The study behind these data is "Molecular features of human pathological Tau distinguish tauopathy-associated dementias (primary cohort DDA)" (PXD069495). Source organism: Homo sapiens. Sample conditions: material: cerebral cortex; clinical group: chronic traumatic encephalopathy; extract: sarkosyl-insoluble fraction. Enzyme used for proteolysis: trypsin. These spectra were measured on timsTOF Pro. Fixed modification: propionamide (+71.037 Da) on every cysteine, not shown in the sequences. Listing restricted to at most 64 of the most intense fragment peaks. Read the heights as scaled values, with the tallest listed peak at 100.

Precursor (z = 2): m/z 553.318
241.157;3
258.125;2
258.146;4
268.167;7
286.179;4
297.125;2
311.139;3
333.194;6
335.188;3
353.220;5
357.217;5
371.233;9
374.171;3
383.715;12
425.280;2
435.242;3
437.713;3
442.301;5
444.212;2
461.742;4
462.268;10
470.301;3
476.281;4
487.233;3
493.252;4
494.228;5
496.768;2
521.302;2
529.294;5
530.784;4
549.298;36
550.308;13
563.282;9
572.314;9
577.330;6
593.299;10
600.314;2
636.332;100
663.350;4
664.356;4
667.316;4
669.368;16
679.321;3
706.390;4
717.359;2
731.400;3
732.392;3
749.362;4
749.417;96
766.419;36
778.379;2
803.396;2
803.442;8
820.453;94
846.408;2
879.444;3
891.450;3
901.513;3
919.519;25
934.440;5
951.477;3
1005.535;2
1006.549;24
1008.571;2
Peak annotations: 258.146: internal-SVA | 268.167: b3-H2O | 286.179: b3 | 357.217: b4 | 442.301: a5 | 462.268: y4 | 470.301: b5 | 549.298: y5 | 636.332: y6 | 731.400: b8 | 732.392: y7-NH3 | 749.417: y7 | 820.453: y8 | 901.513: y9-H2O | 919.519: y9 | 1006.549: y10
Leading candidate: VSVALSSSSIR
How sure: very strong
Competing matches: none close
Share of listed intensity explained: 62%
Bond coverage: 8 of 10
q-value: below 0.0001
Protein match: NudC domain-containing protein 3 (NUDCD3, Q8IVD9)
Position in protein: 215-225
Termini: one end was not made by the enzyme
Order not shown by the fragments: S9-R11